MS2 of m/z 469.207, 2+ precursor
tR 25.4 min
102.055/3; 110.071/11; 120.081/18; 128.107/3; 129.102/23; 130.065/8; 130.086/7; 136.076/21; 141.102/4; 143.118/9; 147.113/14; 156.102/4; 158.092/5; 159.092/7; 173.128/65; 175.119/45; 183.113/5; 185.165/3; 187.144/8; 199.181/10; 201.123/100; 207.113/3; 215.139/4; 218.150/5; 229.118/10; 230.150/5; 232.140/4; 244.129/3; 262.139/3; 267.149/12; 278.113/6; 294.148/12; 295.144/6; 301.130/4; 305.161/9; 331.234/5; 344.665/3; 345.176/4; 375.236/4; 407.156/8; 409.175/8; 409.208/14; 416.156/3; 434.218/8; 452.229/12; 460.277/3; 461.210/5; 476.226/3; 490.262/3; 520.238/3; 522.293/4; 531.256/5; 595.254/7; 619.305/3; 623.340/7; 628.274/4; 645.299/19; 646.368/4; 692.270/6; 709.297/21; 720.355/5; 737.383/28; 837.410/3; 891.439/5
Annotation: y1+ +K 147.113, y2+ +M[Oxidation] 294.148, y3+ +D 409.175, y4+ +W 595.254, y5+ +N 709.297, b2+ +DI 229.118, y1-H2O+ 129.102, y1-NH3+ 130.086, y2-CH4SO+ 230.150, y3-CH4SO+ 345.176, y4-CH4SO+ 531.256, y5-CH4SO+ 645.299, y5-NH3+ 692.270, a2+ 201.123, int. NWD 416.156, immonium W 159.092
First choice: DINWDM[Oxidation]K (very high)
Modified residues: oxidation on M6
Chemical formula: C40H60N10O14S
Monoisotopic mass: 936.4011 Da
Matched intensity: 38%
Backbone bonds with an ion: 5 of 6
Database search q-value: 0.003
Order not fixed by the main ion series: D1-I2

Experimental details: Digestion protease: trypsin. Setup: Orbitrap Exploris 480, HCD.